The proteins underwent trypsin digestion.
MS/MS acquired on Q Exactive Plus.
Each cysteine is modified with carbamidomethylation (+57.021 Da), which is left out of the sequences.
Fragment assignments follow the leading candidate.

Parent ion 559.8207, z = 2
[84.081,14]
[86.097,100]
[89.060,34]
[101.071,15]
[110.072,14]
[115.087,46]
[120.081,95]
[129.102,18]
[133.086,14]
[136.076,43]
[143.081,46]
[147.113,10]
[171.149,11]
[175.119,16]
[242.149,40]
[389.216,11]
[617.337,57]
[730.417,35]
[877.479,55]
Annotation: y1 (175.119), y5 (617.337), y6 (730.417), y7 (877.479), b1 (143.081), b2 (242.149), b3 (389.216), a1 (115.087), imm L/I (86.097), imm Q (101.071), imm F (120.081)
Peptide matches:
- [Carbamyl]-VVFLNTQVR	0.85
Modified residues: carbamylation on the N-terminus
Chemical formula: C50H83N15O14
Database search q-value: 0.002
Measured neutral mass: 1117.627 Da
Order not shown by the fragments: N5-V8